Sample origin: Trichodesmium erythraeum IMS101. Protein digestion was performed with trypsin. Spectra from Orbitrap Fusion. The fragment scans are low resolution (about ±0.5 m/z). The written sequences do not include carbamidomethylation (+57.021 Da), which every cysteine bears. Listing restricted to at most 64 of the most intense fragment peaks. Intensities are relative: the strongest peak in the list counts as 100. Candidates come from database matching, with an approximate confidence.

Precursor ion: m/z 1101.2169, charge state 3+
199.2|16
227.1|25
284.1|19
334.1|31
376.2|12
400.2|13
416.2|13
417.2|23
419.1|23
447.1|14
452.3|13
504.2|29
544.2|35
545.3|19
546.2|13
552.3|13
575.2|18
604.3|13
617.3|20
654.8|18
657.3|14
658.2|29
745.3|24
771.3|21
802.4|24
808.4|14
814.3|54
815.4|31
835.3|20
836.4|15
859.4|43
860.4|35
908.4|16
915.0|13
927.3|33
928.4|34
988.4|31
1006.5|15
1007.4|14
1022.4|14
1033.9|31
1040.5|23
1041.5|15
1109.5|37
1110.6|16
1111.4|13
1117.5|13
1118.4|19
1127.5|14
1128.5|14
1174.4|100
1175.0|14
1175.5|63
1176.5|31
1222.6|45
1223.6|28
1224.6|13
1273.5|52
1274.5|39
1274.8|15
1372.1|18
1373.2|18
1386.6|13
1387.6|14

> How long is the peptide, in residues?
It contains 31 residues.

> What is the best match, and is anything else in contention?
TAEIHDFILSLPEGYQTIVGEEGGQLSGGQR, very strong, 99%

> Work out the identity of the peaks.
284.1 is b(3)-H2O, 334.1 is b(6)++, 400.2 is y(4)-NH3, 417.2 is y(4), 504.2 is y(5), 552.3 is b(5), 617.3 is y(6), 745.3 is y(7), 802.4 is y(8), 808.4 is y(16)++, 814.3 is b(7), 815.4 is b(7) M+1, 859.4 is y(9), 908.4 is b(16)++, 927.3 is b(8), 988.4 is y(10), 1006.5 is b(18)-NH3++ or b(18)-H2O++, 1022.4 is b(9)-H2O or y(20)-H2O++, 1040.5 is b(9), 1041.5 is b(9) M+1, 1109.5 is b(10)-H2O, 1110.6 is b(10)-H2O M+1, 1117.5 is y(11), 1127.5 is b(10), 1174.4 is y(12), 1273.5 is y(13), 1274.5 is y(13) M+1, 1386.6 is y(14), 1387.6 is y(14) M+1